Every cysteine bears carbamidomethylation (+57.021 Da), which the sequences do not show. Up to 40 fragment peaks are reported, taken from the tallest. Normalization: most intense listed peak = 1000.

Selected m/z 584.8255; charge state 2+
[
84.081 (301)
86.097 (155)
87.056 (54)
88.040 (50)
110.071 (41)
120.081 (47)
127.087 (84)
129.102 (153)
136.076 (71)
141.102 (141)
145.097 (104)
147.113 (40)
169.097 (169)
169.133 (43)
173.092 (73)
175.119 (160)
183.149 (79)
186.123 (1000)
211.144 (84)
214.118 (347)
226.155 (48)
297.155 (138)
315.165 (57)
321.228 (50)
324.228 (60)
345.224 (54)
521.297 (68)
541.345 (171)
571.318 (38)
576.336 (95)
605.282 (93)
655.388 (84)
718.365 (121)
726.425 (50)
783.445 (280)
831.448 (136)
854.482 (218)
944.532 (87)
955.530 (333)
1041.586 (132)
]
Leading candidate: NVTAGANPVGIR (firm)
Calculated monoisotopic mass: 1167.6360 Da
Mass error: +0.4 ppm
Share of listed intensity explained: 59%
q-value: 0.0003
Observed mass: 1167.636 Da
Stretches of unproven order: N1-V2, P8-V9, G10-I11
Ion assignments: 186.123 a2 | 214.118 b2 | 955.530 y10 | 783.445 y8 | 854.482 y9 | 541.345 y5 | 175.119 y1 | 86.097 imm(L/I) | 297.155 b3-H2O | 145.097 int. TA-CO | 655.388 y6 | 173.092 int. TA | 315.165 b3 | 345.224 y3 | 87.056 a1 | 726.425 y7

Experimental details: The digestion used trypsin. Instrument used: Q Exactive. Fragmentation used: HCD.